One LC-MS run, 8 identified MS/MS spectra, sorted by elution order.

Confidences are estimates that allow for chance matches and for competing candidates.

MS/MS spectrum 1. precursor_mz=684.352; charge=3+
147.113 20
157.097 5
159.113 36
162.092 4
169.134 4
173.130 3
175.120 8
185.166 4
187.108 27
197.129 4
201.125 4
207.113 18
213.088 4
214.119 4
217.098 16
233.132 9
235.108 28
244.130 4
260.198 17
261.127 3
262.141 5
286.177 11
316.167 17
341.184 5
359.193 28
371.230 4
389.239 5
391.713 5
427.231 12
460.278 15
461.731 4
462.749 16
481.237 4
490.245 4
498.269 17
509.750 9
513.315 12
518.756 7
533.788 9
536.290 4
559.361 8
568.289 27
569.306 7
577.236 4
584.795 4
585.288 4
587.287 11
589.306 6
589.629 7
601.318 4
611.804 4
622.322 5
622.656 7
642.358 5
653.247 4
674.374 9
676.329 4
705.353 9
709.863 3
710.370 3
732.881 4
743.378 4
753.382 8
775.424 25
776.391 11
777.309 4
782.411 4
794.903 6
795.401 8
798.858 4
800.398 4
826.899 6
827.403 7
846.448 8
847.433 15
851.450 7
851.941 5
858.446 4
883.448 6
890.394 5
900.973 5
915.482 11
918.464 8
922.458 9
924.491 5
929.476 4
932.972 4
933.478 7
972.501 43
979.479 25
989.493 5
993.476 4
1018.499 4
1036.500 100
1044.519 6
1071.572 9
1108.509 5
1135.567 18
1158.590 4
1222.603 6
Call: SVVLM(ox)SHLGRPDGVPMPDK (prob. 99%)
Calculated mass: 2050.0340 Da | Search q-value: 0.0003 | Residues the ladder does not order: S1-V2, H7-L8, G9-D12, G13-V14, P15-M16
Interpreted peaks:
147.11	y1
159.11	a2
187.11	b2
244.13	y2-H2O
262.14	y2
286.18	b3
341.18	y3-H2O
359.19	y3
584.80	y11 2+
587.29	y5
622.32	y17 3+
622.66	y17 3+ M+1
709.86	y13 2+
710.37	y13 2+ M+1
732.88	b14 2+
743.38	y7
753.38	y14 2+
794.90	y15-CH4SO 2+
795.40	y15-CH4SO 2+ M+1
826.90	y15 2+
827.40	y15 2+ M+1
883.45	y16 2+
900.97	y17-CH4SO 2+
932.97	y17 2+
933.48	y17 2+ M+1

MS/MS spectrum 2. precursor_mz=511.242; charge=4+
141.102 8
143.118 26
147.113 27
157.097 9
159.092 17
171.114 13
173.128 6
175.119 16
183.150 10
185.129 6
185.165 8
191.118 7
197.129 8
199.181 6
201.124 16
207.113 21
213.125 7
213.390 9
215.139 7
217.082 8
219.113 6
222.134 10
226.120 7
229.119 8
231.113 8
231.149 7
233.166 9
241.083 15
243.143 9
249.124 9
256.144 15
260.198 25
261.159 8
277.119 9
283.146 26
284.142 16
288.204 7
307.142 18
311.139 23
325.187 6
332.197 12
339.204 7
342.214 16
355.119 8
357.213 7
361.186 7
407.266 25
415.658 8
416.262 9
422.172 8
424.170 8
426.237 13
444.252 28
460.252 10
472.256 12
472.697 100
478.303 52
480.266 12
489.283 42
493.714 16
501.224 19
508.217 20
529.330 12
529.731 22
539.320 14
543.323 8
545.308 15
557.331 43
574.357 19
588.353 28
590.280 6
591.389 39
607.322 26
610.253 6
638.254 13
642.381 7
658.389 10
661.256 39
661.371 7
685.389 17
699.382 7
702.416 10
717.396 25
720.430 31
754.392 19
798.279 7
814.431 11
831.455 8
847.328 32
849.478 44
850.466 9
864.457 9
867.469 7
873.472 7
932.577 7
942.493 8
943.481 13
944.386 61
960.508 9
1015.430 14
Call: KNVFVEFYAPWC(cam)GHC(cam)K (prob. 99%)
Calculated mass: 2040.9339 Da | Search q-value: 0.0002 | Residues the ladder does not order: K1-N2, G13-H14
Interpreted peaks:
147.11	y1
159.09	imm. W
226.12	b2-NH3
243.14	b2
307.14	y2
325.19	b3-NH3
342.21	b3
355.12	C(cam)GH internal
361.19	NVF internal
415.66	y6-NH3 2+
424.17	y6 2+
472.26	b4-NH3
472.70	y7 2+
489.28	b4
501.22	y4
508.22	y8 2+
588.35	b5
638.25	PWC(cam)GH internal
661.26	y5
699.38	b6-H2O
717.40	b6
798.28	PWC(cam)GHC(cam) internal
847.33	y6
864.46	b7
944.39	y7
1015.43	y8
Likely also present: KVESLQEEIAFLK, 3+, precursor 511.96. Ions: y2 260.20, b3 357.21, y3 407.27, y4 478.30, b5 557.33, y5 591.39, b6 685.39, y6 720.43, b7 814.43, y7 849.48, b8 943.48

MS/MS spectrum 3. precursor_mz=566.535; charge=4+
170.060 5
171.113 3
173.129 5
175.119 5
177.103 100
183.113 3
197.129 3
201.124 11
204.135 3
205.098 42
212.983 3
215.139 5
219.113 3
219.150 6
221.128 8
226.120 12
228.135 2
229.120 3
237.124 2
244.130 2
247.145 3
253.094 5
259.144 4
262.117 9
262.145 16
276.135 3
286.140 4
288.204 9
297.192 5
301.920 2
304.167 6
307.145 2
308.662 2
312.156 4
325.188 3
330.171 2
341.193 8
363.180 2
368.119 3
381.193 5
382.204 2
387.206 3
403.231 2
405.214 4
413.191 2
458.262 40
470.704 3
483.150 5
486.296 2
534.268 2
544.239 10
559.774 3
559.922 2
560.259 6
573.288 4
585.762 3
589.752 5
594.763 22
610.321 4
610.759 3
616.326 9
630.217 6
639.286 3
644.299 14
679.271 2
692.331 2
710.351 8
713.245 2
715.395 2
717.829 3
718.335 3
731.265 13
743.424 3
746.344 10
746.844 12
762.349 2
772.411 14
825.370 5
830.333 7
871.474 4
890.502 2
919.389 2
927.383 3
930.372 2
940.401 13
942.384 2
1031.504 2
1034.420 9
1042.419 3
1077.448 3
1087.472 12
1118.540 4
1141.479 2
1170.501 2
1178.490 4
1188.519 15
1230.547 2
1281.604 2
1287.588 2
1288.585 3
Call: GPAVGIDLGTTYSC(cam)VGVFQHGK (prob. 90%)
Calculated mass: 2262.1103 Da | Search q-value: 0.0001 | Residues the ladder does not order: G1-A3, I6-D7, L8-T11, F18-Q19, G21-K22
Interpreted peaks:
204.14	y2
226.12	b3
297.19	a4
308.66	y5 2+
325.19	b4
341.19	y3
382.20	b5
559.77	y10 2+
610.32	b7
616.33	y5
715.40	y6
762.35	y14-NH3 2+
772.41	y7
871.47	y8
1031.50	y9
1118.54	y10
1281.60	y11

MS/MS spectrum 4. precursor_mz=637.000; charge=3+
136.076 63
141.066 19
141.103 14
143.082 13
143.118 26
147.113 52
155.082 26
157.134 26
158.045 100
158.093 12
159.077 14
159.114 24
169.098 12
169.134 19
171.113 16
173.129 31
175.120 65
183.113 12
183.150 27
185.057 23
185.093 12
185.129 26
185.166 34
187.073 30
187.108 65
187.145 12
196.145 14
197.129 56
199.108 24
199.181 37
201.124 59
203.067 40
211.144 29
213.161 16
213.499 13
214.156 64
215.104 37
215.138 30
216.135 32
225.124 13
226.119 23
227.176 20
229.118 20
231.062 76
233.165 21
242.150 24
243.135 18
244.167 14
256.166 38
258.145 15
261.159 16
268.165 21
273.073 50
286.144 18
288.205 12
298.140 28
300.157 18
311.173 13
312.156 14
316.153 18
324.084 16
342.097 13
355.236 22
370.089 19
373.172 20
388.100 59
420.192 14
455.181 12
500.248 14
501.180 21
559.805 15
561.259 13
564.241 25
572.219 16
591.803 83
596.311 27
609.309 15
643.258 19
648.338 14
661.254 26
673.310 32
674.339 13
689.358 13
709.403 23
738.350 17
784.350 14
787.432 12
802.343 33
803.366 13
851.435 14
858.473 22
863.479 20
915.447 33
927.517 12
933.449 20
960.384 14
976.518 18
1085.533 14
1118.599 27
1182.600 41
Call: QISVADLPGLIEGAHM(ox)NK (prob. 99%)
Calculated mass: 1907.9775 Da | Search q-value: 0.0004 | Residues the ladder does not order: Q1-I2, S3-D6, G9-L10, G13-M16
Interpreted peaks:
147.11	y1
214.16	a2
225.12	b2-NH3
242.15	b2
261.16	y2
311.17	b3-H2O
312.16	b3-NH3
559.81	y11-CH4SO 2+
591.80	y11 2+
596.31	b6-H2O
609.31	y6-CH4SO
648.34	y12 2+
673.31	y6
784.35	y7-H2O
802.34	y7
851.44	y8-CH4SO
915.45	y8
1085.53	y10
1118.60	y11-CH4SO
1182.60	y11

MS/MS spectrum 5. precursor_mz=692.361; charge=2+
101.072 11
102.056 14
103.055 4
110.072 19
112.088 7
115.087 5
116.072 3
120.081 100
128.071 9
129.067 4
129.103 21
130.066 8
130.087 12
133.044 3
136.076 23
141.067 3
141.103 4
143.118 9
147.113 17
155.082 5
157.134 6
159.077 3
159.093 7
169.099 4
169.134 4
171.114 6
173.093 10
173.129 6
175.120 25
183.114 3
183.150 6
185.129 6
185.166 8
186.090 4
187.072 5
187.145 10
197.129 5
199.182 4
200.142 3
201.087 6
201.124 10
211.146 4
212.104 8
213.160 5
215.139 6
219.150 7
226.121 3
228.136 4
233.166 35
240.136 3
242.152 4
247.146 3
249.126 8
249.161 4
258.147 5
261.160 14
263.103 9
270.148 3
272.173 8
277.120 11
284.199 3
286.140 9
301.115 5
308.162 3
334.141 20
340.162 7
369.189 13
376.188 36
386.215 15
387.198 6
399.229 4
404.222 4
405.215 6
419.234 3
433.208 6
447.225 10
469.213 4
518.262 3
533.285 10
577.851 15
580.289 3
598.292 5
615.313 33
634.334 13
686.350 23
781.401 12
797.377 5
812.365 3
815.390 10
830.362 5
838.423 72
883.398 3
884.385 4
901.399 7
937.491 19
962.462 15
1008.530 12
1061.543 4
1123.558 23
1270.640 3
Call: IFDAVGFTFPNR (prob. 90%)
Calculated mass: 1382.6983 Da | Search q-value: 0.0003 | Residues the ladder does not order: I1-F2, P10-N11
Interpreted peaks:
112.09	imm. R-NH3
120.08	imm. F
143.12	AV-CO internal
159.08	DA-CO internal
171.11	AV internal
175.12	y1
187.07	DA internal
212.10	PN internal
228.14	AVG internal
233.17	a2
249.13	FT internal
261.16	b2
263.10	FD internal
286.14	DAV internal
334.14	FDA internal
369.19	y3-NH3
376.19	b3
386.22	y3
405.22	VGFT internal
433.21	FDAV internal
447.23	b4
533.29	y4
634.33	y5
781.40	y6
838.42	y7
937.49	y8
1008.53	y9
1123.56	y10
Likely also present: AEDNADTLALVFEAPNQEK, 3+, precursor 692.34. Ions: y1 147.11, b2 201.09, y4 518.26, y5 615.31, y6 686.35, y7 815.39, b9 901.40, y8 962.46

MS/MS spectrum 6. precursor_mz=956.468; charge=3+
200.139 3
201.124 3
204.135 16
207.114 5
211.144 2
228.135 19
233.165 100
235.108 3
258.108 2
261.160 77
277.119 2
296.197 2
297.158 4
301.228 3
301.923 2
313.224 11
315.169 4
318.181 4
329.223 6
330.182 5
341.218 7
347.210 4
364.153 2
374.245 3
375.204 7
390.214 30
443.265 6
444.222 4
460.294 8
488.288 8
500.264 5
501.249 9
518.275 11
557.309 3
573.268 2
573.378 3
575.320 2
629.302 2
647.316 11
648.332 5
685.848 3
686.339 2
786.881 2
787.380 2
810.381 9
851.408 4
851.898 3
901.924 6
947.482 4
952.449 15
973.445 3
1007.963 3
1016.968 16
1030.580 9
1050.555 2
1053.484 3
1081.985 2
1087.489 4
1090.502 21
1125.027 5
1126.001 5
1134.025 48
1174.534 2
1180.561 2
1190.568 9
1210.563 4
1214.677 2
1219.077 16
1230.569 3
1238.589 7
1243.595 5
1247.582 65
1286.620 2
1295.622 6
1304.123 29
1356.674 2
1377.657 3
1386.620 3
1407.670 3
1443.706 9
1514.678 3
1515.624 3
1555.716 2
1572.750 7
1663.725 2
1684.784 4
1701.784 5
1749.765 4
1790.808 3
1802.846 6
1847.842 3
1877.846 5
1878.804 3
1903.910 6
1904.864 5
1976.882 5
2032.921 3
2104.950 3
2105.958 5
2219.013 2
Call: LFIGGLSFETTEESLRNYYEQWGK (prob. 99%)
Calculated mass: 2866.3814 Da | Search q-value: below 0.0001 | Residues the ladder does not order: G23-K24
Interpreted peaks:
201.12	LS internal
204.14	y2
207.11	SF-CO internal
228.14	IGG internal
233.17	a2
235.11	SF internal
258.11	EQ internal
261.16	b2
277.12	FE internal
315.17	GGLS internal
318.18	FIG internal
341.22	IGGL internal
364.15	SFE internal
374.25	b3
375.20	FIGG internal
390.21	y3
460.29	a5
488.29	b5
500.26	y4-H2O
501.25	y4-NH3
518.28	y4
629.30	y5-H2O
647.32	y5
786.88	y12 2+
787.38	y12 2+ M+1
810.38	y6
851.41	y13 2+
901.92	y14 2+
952.45	y15 2+
973.45	y7
1007.96	y16-H2O 2+
1016.97	y16 2+
1081.99	y17-NH3 2+
1087.49	y8
1090.50	y17 2+
1134.03	y18 2+
1190.57	y19 2+
1210.56	y20-NH3 2+
1219.08	y20 2+
1238.59	y21-H2O 2+
1243.60	y9
1247.58	y21 2+
1295.62	y22-NH3 2+
1304.12	y22 2+
1356.67	y10
1377.66	y23 2+
1443.71	y11
1555.72	y12-NH3
1572.75	y12
1701.78	y13
1802.85	y14
2032.92	y16

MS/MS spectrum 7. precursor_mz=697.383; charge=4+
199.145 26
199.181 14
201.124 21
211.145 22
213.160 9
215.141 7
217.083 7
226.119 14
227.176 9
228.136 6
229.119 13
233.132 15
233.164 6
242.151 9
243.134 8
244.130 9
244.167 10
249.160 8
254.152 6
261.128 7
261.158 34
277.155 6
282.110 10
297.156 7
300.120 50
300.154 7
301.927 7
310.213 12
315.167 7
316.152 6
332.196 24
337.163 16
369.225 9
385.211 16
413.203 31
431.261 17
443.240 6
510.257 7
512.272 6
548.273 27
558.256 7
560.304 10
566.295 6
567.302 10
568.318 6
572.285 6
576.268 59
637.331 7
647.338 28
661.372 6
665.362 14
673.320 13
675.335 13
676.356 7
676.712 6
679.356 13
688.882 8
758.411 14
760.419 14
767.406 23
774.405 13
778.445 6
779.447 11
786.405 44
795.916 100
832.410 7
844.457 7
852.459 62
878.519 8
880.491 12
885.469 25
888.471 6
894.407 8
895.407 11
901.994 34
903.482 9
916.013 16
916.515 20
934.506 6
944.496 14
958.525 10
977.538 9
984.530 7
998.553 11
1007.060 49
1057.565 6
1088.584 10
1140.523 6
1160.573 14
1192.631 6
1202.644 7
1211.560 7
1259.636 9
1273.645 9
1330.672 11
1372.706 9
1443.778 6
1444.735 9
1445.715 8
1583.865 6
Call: VVPSDLYPLVLGFLRDNQLSEVANK (prob. 99%)
Calculated mass: 2785.5014 Da | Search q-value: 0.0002 | Residues the ladder does not order: P3-S4, D5-L6, F13-L14, R15-N17, N24-K25
Interpreted peaks:
199.15	b2
244.13	y2-NH3
261.16	y2
282.11	PSD-H2O internal
300.12	PSD internal
300.15	EVA internal
310.21	PLV internal
315.17	y3-NH3
316.15	SDL internal
332.20	y3
413.20	PSDL internal
431.26	y4
560.30	y5
576.27	PSDLY internal
637.33	y11 2+
647.34	y6
673.32	PSDLYP internal
758.41	y13-H2O 2+
760.42	y7
767.41	y13 2+
774.41	b7
795.92	y14 2+
852.46	y15 2+
888.47	y8
901.99	y16 2+
958.53	y17 2+
984.53	b9
998.55	y18-NH3 2+
1007.06	y18 2+
1088.58	y19 2+
1202.64	y21 2+
1273.65	y11

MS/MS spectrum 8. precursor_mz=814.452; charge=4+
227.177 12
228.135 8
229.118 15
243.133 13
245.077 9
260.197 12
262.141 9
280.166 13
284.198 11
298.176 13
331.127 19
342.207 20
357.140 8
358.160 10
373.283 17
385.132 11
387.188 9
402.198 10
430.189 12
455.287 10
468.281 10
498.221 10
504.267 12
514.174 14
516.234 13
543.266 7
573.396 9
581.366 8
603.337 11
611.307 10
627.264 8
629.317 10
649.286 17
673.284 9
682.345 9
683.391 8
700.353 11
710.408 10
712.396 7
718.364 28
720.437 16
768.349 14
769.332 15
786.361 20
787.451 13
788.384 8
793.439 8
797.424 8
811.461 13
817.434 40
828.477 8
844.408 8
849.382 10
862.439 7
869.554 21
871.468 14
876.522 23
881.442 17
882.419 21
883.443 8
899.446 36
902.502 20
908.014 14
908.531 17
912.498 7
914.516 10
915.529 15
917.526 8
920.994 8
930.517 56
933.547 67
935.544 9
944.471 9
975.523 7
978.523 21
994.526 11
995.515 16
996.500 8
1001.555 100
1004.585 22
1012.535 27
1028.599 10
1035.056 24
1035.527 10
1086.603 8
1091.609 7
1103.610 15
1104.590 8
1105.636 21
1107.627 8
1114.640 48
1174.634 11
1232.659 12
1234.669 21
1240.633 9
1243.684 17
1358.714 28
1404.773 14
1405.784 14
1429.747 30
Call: SENVQDLLLLDVTPLSLGIETAGGVM(ox)TVLIK (prob. 99%)
Calculated mass: 3253.7731 Da | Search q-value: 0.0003 | Residues the ladder does not order: S1-N3, Q5-D6, L10-D11, V12-T13, P14-L17, G18-I19, G24-V25, T27-V28, I30-K31
Interpreted peaks:
260.20	y2
280.17	VTP-H2O internal
284.20	LGI internal
298.18	VTP internal
331.13	b3
373.28	y3
402.20	a4
430.19	b4
455.29	DLLL internal
468.28	PLSLG internal
573.40	y5
581.37	PLSLGI internal
673.28	b6
720.44	y6
768.35	b7-H2O
769.33	b7-NH3
786.36	b7
876.52	y8
881.44	b8-H2O
882.42	b8-NH3
899.45	b8
908.01	y18 2+
915.53	y9-H2O
933.55	y9
994.53	b9-H2O
995.52	b9-NH3
1004.59	y10
1012.54	b9
1105.64	y11
1234.67	y12
1240.63	b11
1404.77	y14
1405.78	y14 M+1
Likely also present: SLADELALVDVLEDK, 2+, precursor 815.43. Ions: y2 262.14, b4 387.19, y4 504.27, b5 516.23, y5 603.34, b6 629.32, b7 700.35, y6 718.36, y7 817.43, b9 912.50, y8 930.52, y9 1001.56, y10 1114.64, y11 1243.68, y12 1358.71, y13 1429.75

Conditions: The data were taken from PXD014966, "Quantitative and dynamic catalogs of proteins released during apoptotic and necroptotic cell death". organism=Homo sapiens. Sample details: time: 1 h; method: label-free. Enzymatic digestion was performed using trypsin. Which fragmentation method? HCD.